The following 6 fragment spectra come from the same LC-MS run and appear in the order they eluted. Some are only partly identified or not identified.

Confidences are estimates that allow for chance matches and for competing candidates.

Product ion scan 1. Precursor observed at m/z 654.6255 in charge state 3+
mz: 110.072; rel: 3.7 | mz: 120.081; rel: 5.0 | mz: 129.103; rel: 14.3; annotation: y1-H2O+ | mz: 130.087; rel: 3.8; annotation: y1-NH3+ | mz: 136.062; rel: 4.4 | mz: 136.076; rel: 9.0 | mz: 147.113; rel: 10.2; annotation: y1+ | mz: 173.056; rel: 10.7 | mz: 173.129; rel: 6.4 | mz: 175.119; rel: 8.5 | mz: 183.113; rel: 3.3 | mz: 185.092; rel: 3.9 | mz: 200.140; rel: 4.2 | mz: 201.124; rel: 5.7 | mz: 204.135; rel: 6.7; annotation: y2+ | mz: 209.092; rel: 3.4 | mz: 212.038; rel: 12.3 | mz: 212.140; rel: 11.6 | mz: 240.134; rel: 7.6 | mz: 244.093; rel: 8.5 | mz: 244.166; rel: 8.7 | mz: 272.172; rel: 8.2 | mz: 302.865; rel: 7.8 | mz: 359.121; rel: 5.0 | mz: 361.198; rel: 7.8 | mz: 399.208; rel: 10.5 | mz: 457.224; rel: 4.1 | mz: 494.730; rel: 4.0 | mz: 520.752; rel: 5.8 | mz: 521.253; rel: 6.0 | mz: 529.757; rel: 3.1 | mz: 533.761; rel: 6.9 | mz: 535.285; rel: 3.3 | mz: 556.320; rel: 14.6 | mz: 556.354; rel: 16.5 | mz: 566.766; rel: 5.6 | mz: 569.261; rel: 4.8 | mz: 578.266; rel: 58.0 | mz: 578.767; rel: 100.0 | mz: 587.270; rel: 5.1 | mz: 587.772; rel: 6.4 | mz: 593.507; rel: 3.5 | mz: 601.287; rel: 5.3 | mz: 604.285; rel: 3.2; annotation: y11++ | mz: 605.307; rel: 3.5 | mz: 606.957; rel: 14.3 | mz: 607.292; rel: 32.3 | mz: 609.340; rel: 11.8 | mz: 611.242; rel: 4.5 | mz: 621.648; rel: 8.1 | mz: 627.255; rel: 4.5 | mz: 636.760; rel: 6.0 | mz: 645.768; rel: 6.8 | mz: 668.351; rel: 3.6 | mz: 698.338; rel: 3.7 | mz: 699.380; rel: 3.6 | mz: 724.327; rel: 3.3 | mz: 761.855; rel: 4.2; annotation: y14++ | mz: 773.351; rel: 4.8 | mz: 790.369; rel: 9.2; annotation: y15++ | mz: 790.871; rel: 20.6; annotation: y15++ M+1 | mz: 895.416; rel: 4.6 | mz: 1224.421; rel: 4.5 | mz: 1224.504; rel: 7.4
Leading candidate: TS(ph)LGEVSKGDTMENLDGK selected as M+1
ID confidence: 45%
Alternatives: T(ph)SLGEVSKGDTMENLDGK selected as M+1, 25%
The doubt is over which residue is modified.

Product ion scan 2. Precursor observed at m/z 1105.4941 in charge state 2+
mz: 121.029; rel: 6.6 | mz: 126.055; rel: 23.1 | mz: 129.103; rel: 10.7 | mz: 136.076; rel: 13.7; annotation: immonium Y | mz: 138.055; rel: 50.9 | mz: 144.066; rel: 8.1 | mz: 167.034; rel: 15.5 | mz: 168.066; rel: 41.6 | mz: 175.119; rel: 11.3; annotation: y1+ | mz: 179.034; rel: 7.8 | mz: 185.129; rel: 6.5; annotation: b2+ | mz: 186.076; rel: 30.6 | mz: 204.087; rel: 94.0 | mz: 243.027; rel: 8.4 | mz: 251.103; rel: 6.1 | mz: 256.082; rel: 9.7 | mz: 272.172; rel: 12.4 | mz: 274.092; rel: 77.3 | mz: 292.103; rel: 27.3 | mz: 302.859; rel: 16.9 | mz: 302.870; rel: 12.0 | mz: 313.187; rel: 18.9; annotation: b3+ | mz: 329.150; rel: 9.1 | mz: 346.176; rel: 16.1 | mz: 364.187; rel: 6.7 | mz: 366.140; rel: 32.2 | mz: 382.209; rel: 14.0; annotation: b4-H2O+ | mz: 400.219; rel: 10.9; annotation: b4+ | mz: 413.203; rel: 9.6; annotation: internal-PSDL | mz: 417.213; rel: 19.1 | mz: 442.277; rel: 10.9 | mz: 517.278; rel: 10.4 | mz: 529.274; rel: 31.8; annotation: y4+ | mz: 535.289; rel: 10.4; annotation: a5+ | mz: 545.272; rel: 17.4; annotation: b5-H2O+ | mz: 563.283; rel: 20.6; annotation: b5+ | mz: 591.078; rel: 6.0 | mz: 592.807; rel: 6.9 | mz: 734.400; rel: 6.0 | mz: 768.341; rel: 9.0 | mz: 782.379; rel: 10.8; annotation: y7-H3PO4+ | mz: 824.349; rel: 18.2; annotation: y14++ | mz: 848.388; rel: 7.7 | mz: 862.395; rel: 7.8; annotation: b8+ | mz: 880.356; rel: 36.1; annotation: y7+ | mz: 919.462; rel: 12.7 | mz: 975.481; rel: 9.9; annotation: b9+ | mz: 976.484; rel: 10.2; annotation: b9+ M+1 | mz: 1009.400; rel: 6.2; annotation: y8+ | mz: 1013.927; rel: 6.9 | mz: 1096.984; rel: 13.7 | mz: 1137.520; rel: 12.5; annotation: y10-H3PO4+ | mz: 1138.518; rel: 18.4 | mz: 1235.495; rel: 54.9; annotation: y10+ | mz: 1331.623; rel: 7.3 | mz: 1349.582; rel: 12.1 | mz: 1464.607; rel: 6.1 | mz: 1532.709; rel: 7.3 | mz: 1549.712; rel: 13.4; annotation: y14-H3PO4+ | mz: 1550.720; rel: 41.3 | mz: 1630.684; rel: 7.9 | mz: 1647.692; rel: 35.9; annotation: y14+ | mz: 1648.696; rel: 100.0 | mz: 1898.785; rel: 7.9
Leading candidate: LAQSYPSDLPEEPSS(ph)PQER
ID confidence: 75%
Alternatives: LAQSYPSDLPEEPS(ph)SPQER, 15%
The doubt is over which residue is modified.

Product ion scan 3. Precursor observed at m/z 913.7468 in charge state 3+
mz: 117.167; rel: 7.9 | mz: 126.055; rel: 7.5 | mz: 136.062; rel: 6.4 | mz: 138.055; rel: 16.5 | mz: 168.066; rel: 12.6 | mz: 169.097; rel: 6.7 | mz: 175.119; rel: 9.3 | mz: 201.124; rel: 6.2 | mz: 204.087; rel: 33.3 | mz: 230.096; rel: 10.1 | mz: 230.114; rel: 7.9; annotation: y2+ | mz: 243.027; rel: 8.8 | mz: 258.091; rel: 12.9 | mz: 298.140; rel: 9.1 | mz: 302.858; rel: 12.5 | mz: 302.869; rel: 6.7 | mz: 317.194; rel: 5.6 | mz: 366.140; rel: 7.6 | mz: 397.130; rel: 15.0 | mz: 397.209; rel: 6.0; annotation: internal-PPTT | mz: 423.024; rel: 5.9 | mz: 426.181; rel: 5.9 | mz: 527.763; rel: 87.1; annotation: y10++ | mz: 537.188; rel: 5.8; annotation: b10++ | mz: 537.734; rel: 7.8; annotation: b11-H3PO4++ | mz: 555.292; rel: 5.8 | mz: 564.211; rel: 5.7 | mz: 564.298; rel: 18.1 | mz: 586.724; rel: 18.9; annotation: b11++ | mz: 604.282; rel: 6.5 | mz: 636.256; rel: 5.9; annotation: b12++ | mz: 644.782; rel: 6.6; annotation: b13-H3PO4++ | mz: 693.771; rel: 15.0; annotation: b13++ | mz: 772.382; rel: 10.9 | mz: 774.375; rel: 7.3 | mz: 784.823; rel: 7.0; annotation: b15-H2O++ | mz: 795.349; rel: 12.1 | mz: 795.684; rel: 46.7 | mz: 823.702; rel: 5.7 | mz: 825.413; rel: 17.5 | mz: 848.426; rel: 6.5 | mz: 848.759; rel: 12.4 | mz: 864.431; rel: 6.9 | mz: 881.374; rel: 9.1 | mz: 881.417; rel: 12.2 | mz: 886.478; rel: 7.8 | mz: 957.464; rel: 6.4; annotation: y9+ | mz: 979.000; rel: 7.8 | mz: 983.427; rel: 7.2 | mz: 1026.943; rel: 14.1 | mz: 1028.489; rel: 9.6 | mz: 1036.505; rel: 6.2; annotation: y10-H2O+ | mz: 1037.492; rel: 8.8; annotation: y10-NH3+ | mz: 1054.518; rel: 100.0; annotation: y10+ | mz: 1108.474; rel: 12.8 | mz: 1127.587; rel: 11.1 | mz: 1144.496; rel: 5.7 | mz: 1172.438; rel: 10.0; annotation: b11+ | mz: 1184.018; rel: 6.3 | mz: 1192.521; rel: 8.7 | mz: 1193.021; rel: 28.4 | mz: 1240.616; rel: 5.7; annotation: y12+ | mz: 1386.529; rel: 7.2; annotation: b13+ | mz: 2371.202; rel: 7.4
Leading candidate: AAHDES(ph)PGNNVVDISVPPTTDGQKPN
ID confidence: 90%
Alternatives: n/a
Molecular formula: C111H176N33O46P
Monoisotopic mass: 2738.2185 Da
Matched intensity: 38%

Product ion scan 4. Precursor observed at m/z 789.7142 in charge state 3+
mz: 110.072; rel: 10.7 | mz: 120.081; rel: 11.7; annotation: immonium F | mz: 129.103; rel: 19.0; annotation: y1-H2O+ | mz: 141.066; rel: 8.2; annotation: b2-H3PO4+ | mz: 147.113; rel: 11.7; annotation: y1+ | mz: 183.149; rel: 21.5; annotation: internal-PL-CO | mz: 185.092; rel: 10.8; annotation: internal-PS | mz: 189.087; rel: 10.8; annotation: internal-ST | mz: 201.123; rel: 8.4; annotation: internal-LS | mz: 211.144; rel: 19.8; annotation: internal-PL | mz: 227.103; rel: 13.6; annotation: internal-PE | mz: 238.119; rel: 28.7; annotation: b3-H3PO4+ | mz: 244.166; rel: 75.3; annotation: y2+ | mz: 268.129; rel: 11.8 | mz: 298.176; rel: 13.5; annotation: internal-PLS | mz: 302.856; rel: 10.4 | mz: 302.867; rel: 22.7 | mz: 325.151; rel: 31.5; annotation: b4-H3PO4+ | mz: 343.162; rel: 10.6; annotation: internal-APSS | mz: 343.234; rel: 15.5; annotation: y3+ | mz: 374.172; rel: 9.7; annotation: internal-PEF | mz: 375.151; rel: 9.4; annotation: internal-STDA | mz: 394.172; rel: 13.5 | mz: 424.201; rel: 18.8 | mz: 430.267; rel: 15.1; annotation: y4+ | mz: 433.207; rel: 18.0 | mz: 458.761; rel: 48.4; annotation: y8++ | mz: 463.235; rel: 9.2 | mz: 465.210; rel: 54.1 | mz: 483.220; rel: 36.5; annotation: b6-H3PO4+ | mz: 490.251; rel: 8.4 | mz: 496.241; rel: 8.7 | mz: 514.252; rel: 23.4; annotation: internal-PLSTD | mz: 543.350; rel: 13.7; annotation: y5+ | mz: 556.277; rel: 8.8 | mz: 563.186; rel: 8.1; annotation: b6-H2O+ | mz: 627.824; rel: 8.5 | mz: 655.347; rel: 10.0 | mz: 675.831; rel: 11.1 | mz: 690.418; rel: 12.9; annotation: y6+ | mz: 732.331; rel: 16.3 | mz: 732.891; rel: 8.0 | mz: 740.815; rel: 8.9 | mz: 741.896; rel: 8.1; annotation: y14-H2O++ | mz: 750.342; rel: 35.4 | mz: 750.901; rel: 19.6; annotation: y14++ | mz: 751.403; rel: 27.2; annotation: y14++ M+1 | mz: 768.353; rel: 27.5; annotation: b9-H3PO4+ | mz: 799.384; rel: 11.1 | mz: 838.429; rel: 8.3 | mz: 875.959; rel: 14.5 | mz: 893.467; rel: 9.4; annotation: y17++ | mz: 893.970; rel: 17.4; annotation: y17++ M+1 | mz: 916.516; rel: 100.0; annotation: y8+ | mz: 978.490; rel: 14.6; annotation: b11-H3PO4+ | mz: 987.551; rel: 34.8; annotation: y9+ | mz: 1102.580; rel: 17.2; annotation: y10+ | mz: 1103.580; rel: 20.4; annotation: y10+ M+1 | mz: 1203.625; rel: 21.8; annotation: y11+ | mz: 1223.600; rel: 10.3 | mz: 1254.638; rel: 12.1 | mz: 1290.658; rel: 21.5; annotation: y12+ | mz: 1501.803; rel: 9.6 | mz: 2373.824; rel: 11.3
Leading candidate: S(ph)APSSAPSTPLSTDAPEFLSVPK selected as M+1
ID confidence: 50%
Alternatives: SAPSS(ph)APSTPLSTDAPEFLSVPK selected as M+1, 40%; SAPS(ph)SAPSTPLSTDAPEFLSVPK selected as M+1, 10%
The doubt is over which residue is modified.

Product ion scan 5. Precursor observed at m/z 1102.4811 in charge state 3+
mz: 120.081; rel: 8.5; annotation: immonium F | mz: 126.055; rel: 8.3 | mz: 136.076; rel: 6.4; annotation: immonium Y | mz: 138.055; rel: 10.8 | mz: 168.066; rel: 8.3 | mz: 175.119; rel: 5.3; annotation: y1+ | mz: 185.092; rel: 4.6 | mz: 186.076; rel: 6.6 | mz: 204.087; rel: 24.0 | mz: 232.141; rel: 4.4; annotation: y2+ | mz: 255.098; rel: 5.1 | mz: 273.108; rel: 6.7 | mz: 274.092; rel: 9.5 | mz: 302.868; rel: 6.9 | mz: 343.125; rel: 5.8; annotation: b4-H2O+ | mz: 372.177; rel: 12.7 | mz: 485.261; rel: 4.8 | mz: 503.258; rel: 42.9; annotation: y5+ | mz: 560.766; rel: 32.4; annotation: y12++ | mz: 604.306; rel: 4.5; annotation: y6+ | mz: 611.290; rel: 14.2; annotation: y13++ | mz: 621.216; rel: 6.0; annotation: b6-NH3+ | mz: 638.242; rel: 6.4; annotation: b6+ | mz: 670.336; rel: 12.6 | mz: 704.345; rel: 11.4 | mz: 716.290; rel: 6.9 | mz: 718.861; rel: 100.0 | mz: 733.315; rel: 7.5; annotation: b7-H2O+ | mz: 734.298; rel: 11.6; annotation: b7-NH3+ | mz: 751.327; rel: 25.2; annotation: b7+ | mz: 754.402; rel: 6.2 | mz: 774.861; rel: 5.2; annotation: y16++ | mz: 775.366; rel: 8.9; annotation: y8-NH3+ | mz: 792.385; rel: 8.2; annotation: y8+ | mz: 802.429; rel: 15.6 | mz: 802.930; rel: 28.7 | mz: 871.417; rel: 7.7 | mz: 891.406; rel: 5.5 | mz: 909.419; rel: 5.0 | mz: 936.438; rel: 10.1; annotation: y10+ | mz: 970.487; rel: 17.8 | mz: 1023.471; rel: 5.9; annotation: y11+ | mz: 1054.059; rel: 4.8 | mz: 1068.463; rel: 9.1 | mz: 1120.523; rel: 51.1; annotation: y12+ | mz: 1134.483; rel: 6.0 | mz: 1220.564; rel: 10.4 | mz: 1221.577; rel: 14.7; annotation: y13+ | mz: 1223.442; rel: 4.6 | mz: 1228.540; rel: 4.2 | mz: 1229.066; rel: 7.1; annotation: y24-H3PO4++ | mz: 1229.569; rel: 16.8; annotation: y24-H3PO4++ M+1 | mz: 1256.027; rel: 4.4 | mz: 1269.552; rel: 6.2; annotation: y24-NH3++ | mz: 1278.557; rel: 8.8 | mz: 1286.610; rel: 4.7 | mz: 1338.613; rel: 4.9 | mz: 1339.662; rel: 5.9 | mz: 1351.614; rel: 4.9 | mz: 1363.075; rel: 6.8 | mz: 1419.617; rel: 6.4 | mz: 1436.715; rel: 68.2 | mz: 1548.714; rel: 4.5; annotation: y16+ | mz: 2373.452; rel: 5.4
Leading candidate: SGSEYNLPTFMSLYS(ph)PTETPSGSSTTPSSGR
ID confidence: 55%
Alternatives: SGSEYNLPTFMS(ph)LYSPTETPSGSSTTPSSGR, 25%; SGSEYNLPT(ph)FMSLYSPTETPSGSSTTPSSGR, 10%
The doubt is over which residue is modified.

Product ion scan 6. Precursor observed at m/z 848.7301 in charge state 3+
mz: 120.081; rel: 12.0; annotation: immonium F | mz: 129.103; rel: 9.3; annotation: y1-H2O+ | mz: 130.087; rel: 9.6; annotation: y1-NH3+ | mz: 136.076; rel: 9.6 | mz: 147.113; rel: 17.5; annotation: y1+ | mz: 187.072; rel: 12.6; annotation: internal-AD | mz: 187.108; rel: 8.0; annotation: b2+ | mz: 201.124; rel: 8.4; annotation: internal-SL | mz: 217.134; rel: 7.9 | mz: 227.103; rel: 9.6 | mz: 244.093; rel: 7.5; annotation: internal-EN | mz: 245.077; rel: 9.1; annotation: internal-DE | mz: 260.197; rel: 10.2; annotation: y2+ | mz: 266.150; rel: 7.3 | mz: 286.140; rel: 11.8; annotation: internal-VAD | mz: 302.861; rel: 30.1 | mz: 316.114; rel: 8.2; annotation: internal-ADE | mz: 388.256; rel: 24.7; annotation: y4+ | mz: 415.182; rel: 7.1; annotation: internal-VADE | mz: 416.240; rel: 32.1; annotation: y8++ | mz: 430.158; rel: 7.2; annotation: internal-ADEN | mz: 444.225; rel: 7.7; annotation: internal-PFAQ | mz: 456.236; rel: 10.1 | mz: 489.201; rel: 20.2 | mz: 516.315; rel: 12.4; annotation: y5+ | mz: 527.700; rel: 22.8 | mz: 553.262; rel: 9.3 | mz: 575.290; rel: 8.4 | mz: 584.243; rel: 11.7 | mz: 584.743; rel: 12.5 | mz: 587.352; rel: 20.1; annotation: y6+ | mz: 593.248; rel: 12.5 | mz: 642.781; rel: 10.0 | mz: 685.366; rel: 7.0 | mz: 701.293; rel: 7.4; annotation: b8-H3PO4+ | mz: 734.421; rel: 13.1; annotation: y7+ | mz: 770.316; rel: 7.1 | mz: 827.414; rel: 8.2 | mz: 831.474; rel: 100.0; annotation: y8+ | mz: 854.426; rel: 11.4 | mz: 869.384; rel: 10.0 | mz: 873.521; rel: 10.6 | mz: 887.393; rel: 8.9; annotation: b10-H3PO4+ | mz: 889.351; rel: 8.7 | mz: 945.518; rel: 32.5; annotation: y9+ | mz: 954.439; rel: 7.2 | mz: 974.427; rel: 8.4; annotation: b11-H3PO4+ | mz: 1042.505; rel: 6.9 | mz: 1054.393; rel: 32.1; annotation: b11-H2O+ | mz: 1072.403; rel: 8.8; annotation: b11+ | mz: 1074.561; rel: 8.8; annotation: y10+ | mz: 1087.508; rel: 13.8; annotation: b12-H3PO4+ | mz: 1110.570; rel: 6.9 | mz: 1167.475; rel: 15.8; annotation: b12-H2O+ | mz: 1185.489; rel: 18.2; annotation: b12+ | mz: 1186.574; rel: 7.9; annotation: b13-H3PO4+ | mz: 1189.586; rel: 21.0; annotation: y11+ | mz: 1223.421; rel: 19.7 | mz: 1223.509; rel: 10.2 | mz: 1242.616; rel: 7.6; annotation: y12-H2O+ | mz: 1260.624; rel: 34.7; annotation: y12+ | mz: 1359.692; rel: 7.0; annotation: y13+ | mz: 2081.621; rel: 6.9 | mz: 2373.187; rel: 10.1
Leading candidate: VSN(deam)GAGT(ph)MSVSLVADENPFAQGALK
ID confidence: 90%
Alternatives: n/a
Molecular formula: C105H171N28O41PS
Monoisotopic mass: 2543.1615 Da
Matched intensity: 65%

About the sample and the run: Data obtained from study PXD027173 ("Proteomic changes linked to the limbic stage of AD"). The sample material stems from Homo sapiens. Cryostat sections lysed in SDS/DTT, alkylated, ethanol precipitated; lysines chemically acetylated with NAS-d3 for global/acetylome, or Fe(III)-IMAC phosphopeptide enrichment; tryptic digestion; nanoLC C18 on Q Exactive HF-X, top20 or top15 DDA. Recorded for this sample: material: brain tissue, entorhinal cortex; clinical group: Alzheimer's disease (Braak stage III-IV); extract: Fe(III)-IMAC phosphopeptide enrichment. The peptides come from proteins digested with trypsin. The spectra were recorded with HCD fragmentation.